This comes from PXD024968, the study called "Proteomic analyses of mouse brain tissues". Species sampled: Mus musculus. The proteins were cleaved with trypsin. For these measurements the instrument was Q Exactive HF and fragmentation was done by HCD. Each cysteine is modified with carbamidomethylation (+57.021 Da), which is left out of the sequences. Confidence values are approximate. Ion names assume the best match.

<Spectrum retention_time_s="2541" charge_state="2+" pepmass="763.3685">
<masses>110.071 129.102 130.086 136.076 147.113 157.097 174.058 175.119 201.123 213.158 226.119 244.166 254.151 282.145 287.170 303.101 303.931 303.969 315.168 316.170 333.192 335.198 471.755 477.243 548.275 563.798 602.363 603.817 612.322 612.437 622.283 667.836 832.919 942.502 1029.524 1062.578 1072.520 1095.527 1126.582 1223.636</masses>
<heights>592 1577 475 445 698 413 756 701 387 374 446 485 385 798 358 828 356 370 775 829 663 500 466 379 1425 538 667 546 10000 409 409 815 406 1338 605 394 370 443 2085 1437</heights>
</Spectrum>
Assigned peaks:
| m/z | ion |
|---|---|
| 147.113 | y1 |
| 602.363 | y5 |
| 942.502 | y8 |
| 471.755 | y8++ |
| 1029.524 | y9 |
| 1126.582 | y10 |
| 563.798 | y10++ |
| 1223.636 | y11 |
| 612.322 | y11++ |
| 174.058 | b1 |
| 303.101 | b2 |
| 129.102 | y1-H2O |
| 130.086 | y1-NH3 |
| 667.836 | y12-H2O++ |
| 226.119 | internal-PQ |
| 282.145 | internal-PPS |
| 622.283 | internal-PPSPQD |
ID: (ac)-MEPPSPQDEGLRK [near certain]
Theoretical neutral mass: 1524.7242 Da
Matched intensity: 67%
Backbone bonds with an ion: 7 of 12
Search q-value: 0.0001
Source protein: Voltage-dependent L-type calcium channel subunit alpha-1S (Cacna1s, Q02789)
Position in protein: 1-13
Stretches of unproven order: P6-D8, E9-R12